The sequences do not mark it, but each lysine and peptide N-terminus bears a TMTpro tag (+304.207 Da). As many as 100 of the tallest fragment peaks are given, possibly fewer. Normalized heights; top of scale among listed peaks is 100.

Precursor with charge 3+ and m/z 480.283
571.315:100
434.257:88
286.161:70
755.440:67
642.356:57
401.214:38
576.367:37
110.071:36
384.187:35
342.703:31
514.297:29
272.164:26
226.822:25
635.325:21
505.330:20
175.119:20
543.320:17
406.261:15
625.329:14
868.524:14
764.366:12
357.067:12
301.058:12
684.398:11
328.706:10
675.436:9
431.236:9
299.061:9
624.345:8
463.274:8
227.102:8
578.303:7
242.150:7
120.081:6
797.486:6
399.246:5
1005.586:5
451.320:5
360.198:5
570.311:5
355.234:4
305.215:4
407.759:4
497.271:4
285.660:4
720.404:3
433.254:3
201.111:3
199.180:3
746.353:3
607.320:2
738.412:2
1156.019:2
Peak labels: y1 +R at 175.119, y3 +PE at 401.214, y3++ at 201.111, y4 +L at 514.297, y5 +Q at 642.356, y6 +L at 755.440, y7 +L at 868.524, y8 +H at 1005.586, b1 +E at 434.257, b2 +H at 571.315, b2++ at 286.161, b3 +L at 684.398, b3++ at 342.703, b4 +L at 797.486, b4++ at 399.246, b5++ +Q at 463.274, y3-NH3 at 384.187, y4-NH3 at 497.271, y5-H2O at 624.345, y5-NH3 at 625.329, y6-NH3 at 738.412, a1 at 406.261, a2 at 543.320, int(PE) at 227.102, int(LQ) at 242.150, int(LLQ) at 355.234, imm(H) at 110.071, whole tag at 305.215
Peptide call: EHLLQLPER (99%)
Modifications: only the fixed ones
Theoretical neutral mass: 1437.8265 Da
Share of listed intensity explained: 74%
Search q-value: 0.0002
Measured neutral mass: 1437.827 Da
Likely also present: TVAVEGFANAR, charge 3, m/z 480.27; its peaks: y3 at 360.198, y4 at 431.236, b2 at 505.330, b3 at 576.367, y5 at 578.303, y6 at 635.325, b4 at 675.436, y7 at 764.366

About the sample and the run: Proteolysis was carried out with trypsin. The instrument used was Orbitrap Fusion Lumos.